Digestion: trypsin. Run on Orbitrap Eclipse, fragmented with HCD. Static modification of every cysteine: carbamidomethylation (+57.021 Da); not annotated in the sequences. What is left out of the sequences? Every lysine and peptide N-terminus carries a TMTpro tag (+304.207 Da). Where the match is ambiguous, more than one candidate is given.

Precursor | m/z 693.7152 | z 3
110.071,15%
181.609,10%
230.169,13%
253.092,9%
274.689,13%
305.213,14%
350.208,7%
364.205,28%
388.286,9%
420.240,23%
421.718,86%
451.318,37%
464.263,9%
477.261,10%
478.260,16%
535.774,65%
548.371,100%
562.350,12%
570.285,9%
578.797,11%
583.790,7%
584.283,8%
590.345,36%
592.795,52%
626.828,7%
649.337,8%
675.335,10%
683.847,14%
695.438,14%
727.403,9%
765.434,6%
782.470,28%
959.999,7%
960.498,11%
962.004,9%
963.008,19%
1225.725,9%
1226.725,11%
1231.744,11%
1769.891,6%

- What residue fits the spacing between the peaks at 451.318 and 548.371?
  Taking the difference yields 97.053, in agreement with proline (P), residue mass 97.053.

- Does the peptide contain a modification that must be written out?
  Yes, specifically deamidation on N1.

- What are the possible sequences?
  N(deam)GIHDLDNISFPK, probability 0.99

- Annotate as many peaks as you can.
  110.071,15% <immonium H>
181.609,10% <unassigned>
230.169,13% <unassigned>
253.092,9% <int. HD>
274.689,13% <y2++>
305.213,14% <whole tag>
350.208,7% <unassigned>
364.205,28% <b4++>
388.286,9% <unassigned>
420.240,23% <b1>
421.718,86% <b5++>
451.318,37% <y1>
464.263,9% <unassigned>
477.261,10% <b2>
478.260,16% <b6++>
535.774,65% <b7++>
548.371,100% <y2>
562.350,12% <a3>
570.285,9% <unassigned>
578.797,11% <unassigned>
583.790,7% <b8-H2O++>
584.283,8% <b8-NH3++>
590.345,36% <b3>
592.795,52% <b8++>
626.828,7% <unassigned>
649.337,8% <b9++>
675.335,10% <unassigned>
683.847,14% <b10-H2O++>
695.438,14% <y3>
727.403,9% <b4>
765.434,6% <unassigned>
782.470,28% <y4>
959.999,7% <unassigned>
960.498,11% <unassigned>
962.004,9% <unassigned>
963.008,19% <unassigned>
1225.725,9% <unassigned>
1226.725,11% <unassigned>
1231.744,11% <unassigned>
1769.891,6% <unassigned>

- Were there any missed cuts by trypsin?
  No, none.

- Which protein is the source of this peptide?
  Proteasome subunit beta type-2 (PSMB2, P49721), residues 186 to 198.

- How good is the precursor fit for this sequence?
  The theoretical m/z is 693.7171, which gives an error of -2.7 ppm.